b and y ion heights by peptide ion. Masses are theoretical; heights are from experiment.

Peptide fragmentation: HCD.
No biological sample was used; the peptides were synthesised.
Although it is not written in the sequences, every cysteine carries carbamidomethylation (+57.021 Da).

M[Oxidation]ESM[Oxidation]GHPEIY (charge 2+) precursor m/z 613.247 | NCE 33
182.081   1.000 [y1]
277.085   0.480 [b2]
295.165   0.380 [y2]
353.120   0.040 [b6^2]
364.117   0.150 [b3]
466.168   0.580 [b8^2]
521.261   0.630 [y4]
658.320   0.070 [y5]
705.233   0.270 [b6]
715.341   0.130 [y6]
862.376   0.130 [y7]
931.328   0.210 [b8]
949.408   0.460 [y8]
1044.412   0.060 [b9]
1078.451   0.110 [y9]

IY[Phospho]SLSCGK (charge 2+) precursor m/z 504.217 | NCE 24
147.113   0.040 [y1]
204.134   0.090 [y2]
357.121   0.570 [b2]
364.165   0.110 [y3]
444.153   0.170 [b3]
451.197   0.280 [y4]
557.237   0.070 [b4]
564.281   0.130 [y5]
644.269   0.020 [b5]
651.313   1.000 [y6]
894.343   0.820 [y7]

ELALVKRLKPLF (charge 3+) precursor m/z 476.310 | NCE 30
166.086   0.280 [y1]
243.134   0.060 [b2]
279.170   0.030 [y2]
314.171   0.010 [b3]
376.223   0.150 [y3]
387.255   0.020 [y6^2]
451.303   0.170 [y7^2]
500.837   0.480 [y8^2]
504.318   0.010 [y4]
557.379   0.400 [y9^2]
574.879   0.010 [b10^2]
592.898   1.000 [y10^2]
631.421   0.040 [b11^2]
649.440   0.070 [y11^2]
901.598   0.020 [y7]
1000.667   0.020 [y8]

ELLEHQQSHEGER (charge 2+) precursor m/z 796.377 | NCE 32
175.119   0.190 [y1]
243.134   0.470 [b2]
356.218   0.100 [b3]
361.183   0.330 [y3]
485.261   0.080 [b4]
485.720   0.050 [y8^2]
490.226   0.170 [y4]
554.250   1.000 [y9^2]
616.289   0.040 [b10^2]
618.771   0.210 [y10^2]
622.320   0.170 [b5]
627.284   0.160 [y5]
675.313   0.470 [y11^2]
714.317   0.440 [y6]
731.855   0.190 [y12^2]
750.378   0.130 [b6]
842.375   0.510 [y7]
878.437   0.070 [b7]
965.469   0.050 [b8]
970.434   0.800 [y8]
1107.493   0.630 [y9]
1231.570   0.080 [b10]
1236.535   0.270 [y10]
1349.619   0.080 [y11]
1417.634   0.050 [b12]

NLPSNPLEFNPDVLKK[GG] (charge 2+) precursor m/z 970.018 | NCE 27
228.134   0.070 [b2]
261.156   0.080 [y1]
325.187   0.040 [b3]
389.251   0.100 [y2]
412.219   0.010 [b4]
502.335   0.080 [y3]
526.262   0.030 [b5]
601.403   0.040 [y4]
707.390   0.080 [y11^2]
736.399   0.010 [b7]
764.412   0.050 [y12^2]
813.483   0.200 [y6]
856.454   1.000 [y14^2]
865.441   0.020 [b8]
912.996   0.070 [y15^2]
927.526   0.120 [y7]
1012.510   0.020 [b9]
1074.594   0.170 [y8]
1126.553   0.020 [b10]
1203.637   0.090 [y9]
1316.721   0.040 [y10]
1413.774   0.330 [y11]
1437.701   0.010 [b13]
1527.817   0.030 [y12]
1614.849   0.020 [y13]
1711.901   0.090 [y14]

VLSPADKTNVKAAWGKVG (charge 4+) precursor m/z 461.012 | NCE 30
175.108   0.225 [y2]
213.160   0.425 [b2]
300.192   0.050 [b3]
303.203   0.050 [y3]
360.224   0.100 [y4]
408.740   0.075 [y8^2]
458.274   0.025 [y9^2]
482.268   0.100 [y14^3]
513.285   0.025 [b10^2]
514.619   1.000 [y15^3]
515.296   0.350 [y10^2]
543.630   0.825 [y16^3]
546.303   0.150 [y5]
565.819   0.050 [y11^2]
581.325   0.075 [y17^3]
617.341   0.125 [y6]
629.867   0.050 [y12^2]
687.380   0.125 [y13^2]
688.378   0.225 [y7]
722.899   0.200 [y14^2]
771.425   0.150 [y15^2]
814.941   0.025 [y16^2]
816.473   0.050 [y8]

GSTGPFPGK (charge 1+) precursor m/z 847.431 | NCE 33
147.113   0.060 [y1]
204.134   0.100 [y2]
301.187   1.000 [y3]
303.130   0.030 [b4]
400.183   0.020 [b5]
448.255   0.040 [y4]
545.308   0.080 [y5]
547.251   0.040 [b6]
602.330   0.110 [y6]
703.377   0.080 [y7]
790.409   0.020 [y8]

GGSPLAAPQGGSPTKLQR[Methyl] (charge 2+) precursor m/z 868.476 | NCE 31
189.135   0.030 [y1]
299.135   0.020 [b4]
412.219   0.060 [b5]
430.277   0.020 [y3]
483.256   0.090 [b6]
543.307   0.010 [y10^2]
554.293   0.150 [b7]
591.833   0.390 [y11^2]
627.352   0.130 [y12^2]
662.870   0.070 [y13^2]
756.473   0.060 [y6]
767.939   0.150 [y15^2]
811.455   0.020 [y16^2]
843.505   0.020 [y7]
900.526   0.040 [y8]
957.548   0.110 [y9]
1085.606   0.030 [y10]
1182.659   1.000 [y11]
1253.696   0.210 [y12]
1324.733   0.070 [y13]

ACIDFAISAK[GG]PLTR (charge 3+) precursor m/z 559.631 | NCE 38
175.119   0.170 [y1]
232.075   0.320 [b2]
243.655   0.040 [y4^2]
276.167   0.060 [y2]
364.724   0.060 [y5^2]
389.251   0.080 [y3]
460.186   0.050 [b4]
486.303   1.000 [y4]
607.254   0.070 [b5]
678.292   0.030 [b6]
728.441   0.230 [y5]
799.478   0.270 [y6]
886.510   0.970 [y7]
999.595   0.250 [y8]
1070.632   0.130 [y9]
1217.700   0.050 [y10]

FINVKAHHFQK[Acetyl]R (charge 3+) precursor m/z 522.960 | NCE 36
175.119   0.160 [y1]
261.160   0.150 [b2]
345.224   0.070 [y2]
375.203   0.150 [b3]
379.209   0.430 [y5^2]
447.738   0.340 [y6^2]
473.283   0.260 [y3]
474.271   0.070 [b4]
483.257   0.200 [y7^2]
547.304   0.690 [y8^2]
547.798   0.200 [b9^2]
596.839   0.360 [y9^2]
620.352   0.780 [y4]
653.860   1.000 [y10^2]
710.402   0.270 [y11^2]
757.410   0.780 [y5]
810.462   0.020 [b7]
894.469   0.570 [y6]
947.521   0.020 [b8]
965.506   0.560 [y7]
1093.601   0.210 [y8]
1094.589   0.030 [b9]

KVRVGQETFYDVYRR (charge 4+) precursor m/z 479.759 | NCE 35
175.119   0.160 [y1]
247.645   0.020 [y3^2]
270.684   0.030 [b5^2]
297.180   0.660 [y4^2]
354.693   0.050 [y5^2]
399.235   0.010 [b7^2]
436.225   0.140 [y6^2]
449.759   0.020 [b8^2]
494.283   0.030 [y3]
509.759   0.250 [y7^2]
560.283   0.280 [y8^2]
563.622   0.190 [y13^3]
593.352   0.030 [y4]
596.644   1.000 [y14^3]
624.804   0.130 [y9^2]
662.338   0.020 [b11^2]
668.420   0.020 [b6]
708.379   0.020 [y5]
717.344   0.030 [y11^2]
766.878   0.040 [y12^2]

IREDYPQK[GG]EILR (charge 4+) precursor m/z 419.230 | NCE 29
175.119   0.140 [y1]
257.635   0.060 [b4^2]
270.192   0.030 [b2]
288.203   0.240 [y2]
333.198   0.010 [y7^3]
386.737   0.050 [y5^2]
387.693   0.010 [b6^2]
399.235   0.030 [b3]
401.287   0.190 [y3]
450.767   0.020 [y6^2]
499.293   0.590 [y7^2]
514.262   1.000 [b4]
530.330   0.210 [y4]
580.825   0.010 [y8^2]
677.325   0.380 [b5]
772.468   0.120 [y5]
900.526   0.070 [y6]
902.437   0.030 [b7]

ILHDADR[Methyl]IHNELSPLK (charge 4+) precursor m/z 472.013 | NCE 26
147.113   0.080 [y1]
227.175   0.060 [b2]
357.250   0.070 [y3]
364.234   0.020 [b3]
400.548   0.040 [b10^3]
443.562   0.110 [b11^3]
444.282   0.090 [y4]
469.597   0.020 [y12^3]
481.256   0.020 [b12^3]
507.939   0.060 [y13^3]
510.267   0.040 [b13^3]
542.618   0.040 [b14^3]
543.296   0.050 [b9^2]
550.298   0.020 [b5]
553.625   1.000 [y14^3]
557.366   0.110 [y5]
591.320   0.370 [y15^3]
600.318   0.050 [b10^2]
664.839   0.080 [b11^2]
686.408   0.020 [y6]
703.891   0.040 [y12^2]
721.381   0.030 [b12^2]
761.405   0.130 [y13^2]
764.897   0.060 [b13^2]
800.451   0.020 [y7]
813.423   0.010 [b14^2]

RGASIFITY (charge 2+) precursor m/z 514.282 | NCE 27
182.081   0.410 [y1]
283.129   0.680 [y2]
316.679   0.050 [b6^2]
373.221   0.050 [b7^2]
396.213   0.020 [y3]
423.745   0.210 [b8^2]
485.283   0.160 [b5]
632.352   0.640 [b6]
745.436   1.000 [b7]
846.483   0.390 [b8]